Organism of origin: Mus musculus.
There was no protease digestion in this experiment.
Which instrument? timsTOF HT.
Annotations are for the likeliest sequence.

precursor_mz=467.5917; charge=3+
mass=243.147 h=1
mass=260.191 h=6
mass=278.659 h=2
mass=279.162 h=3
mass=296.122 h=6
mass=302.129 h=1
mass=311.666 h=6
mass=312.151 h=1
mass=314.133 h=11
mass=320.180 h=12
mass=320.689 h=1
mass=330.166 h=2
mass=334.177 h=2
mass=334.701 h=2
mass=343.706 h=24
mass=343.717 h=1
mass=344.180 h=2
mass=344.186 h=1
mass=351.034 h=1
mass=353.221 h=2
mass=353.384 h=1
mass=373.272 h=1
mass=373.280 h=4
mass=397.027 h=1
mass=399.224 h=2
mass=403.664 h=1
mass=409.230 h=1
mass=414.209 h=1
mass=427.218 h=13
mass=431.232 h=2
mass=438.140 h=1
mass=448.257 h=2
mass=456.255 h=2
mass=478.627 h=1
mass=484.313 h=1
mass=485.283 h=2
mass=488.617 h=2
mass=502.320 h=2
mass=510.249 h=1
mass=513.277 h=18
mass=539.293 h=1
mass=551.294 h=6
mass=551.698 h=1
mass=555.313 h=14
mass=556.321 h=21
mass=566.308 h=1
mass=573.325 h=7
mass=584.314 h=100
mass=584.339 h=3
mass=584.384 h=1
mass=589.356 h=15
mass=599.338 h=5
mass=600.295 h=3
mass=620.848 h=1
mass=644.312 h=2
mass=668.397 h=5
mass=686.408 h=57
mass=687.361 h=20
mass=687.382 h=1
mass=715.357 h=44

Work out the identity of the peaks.
584.314 → b6
686.408 → y6
715.357 → b7
343.706 → y6²⁺
556.321 → a6
687.361 → a7
513.277 → b5
589.356 → y5
555.313 → PSELK internal
427.218 → PSEL internal
314.133 → PSE internal
296.122 → PSE-H2O internal
668.397 → y6-H2O
373.280 → y3
485.283 → a5
502.320 → y4
456.255 → LRGE internal
330.166 → SEL internal
334.701 → y6-H2O²⁺
484.313 → y4-H2O
414.209 → RGEA internal
566.308 → b6-H2O
409.230 → y7²⁺

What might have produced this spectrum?
GLRGEAMPSELKL
Posterior probability: 0.99